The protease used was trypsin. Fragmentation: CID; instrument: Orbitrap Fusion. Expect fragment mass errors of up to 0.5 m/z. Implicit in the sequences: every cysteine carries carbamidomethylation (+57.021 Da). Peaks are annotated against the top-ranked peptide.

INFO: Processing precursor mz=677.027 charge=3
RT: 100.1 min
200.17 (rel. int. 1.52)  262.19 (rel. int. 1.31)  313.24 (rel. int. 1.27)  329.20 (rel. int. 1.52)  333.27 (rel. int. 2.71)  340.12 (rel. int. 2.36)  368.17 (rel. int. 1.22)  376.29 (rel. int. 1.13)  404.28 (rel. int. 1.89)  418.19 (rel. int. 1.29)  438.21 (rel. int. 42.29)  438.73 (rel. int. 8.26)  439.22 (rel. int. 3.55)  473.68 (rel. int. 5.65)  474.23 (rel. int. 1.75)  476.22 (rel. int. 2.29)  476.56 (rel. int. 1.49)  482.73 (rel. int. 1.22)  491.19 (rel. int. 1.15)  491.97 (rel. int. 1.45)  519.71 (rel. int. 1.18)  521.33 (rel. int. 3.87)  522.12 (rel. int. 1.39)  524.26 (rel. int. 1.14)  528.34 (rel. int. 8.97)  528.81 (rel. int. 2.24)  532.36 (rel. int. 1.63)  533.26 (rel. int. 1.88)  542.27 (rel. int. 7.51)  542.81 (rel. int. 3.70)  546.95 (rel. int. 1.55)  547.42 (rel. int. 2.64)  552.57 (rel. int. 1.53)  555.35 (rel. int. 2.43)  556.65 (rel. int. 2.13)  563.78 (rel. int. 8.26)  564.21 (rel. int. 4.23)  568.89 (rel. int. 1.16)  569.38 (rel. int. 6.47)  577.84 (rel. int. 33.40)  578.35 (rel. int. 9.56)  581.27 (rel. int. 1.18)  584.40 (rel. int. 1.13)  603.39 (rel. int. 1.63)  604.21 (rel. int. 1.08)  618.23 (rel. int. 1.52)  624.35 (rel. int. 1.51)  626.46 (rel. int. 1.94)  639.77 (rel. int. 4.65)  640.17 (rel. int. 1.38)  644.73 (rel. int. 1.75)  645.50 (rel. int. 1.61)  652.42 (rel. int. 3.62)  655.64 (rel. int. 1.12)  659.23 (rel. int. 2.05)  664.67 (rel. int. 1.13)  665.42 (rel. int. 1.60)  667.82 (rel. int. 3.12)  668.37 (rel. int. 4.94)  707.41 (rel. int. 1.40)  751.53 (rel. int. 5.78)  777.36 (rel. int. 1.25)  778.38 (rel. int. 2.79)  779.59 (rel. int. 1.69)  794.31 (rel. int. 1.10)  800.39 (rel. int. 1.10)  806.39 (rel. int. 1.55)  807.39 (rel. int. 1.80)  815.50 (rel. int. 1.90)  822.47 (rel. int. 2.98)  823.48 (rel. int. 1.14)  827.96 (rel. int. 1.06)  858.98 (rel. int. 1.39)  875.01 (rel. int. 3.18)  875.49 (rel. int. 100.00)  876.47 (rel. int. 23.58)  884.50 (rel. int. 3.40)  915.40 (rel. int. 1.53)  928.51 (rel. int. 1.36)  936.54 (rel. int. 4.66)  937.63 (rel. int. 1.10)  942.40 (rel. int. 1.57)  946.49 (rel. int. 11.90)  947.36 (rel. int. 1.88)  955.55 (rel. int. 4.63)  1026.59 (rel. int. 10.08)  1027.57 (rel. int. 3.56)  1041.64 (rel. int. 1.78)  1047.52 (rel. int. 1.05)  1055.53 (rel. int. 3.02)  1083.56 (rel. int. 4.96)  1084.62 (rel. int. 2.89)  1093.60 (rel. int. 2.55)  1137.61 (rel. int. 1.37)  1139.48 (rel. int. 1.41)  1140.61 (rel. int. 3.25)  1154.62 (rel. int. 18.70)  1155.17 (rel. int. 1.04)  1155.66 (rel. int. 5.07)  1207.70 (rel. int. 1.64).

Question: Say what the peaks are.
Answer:
875.49: y(8)
438.21: y(8)++
577.84: b(11)++
876.47: y(8) M+1
1154.62: b(11)
946.49: y(9)
542.27: b(10)++
751.53: b(7)
473.68: y(9)++
1083.56: b(10)
936.54: b(9)
639.77: y(12)++
521.33: b(5)-H2O
652.42: b(6)
884.50: b(17)++
822.47: b(8)
1084.62: b(10) M+1
778.38: y(7)
1093.60: y(10)
476.22: y(4)
947.36: y(9) M+1
823.48: b(8) M+1
937.63: b(9) M+1

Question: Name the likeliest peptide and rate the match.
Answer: AKLPELVANFAPCAATLDK, 99%

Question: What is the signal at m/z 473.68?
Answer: For m/z 473.68, the assignment is y(9)++: the last 9 residues (APCAATLDK), charge 2+.

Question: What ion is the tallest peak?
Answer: The ion y(8) accounts for m/z 875.49: the last 8 residues (PCAATLDK), charge 1+.

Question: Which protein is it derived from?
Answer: Triosephosphate isomerase (AB1Y20_020169, A0AB34JWJ5), residues 19 to 37.

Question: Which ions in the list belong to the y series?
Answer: y4, y7, y8, y9, y10 and y12.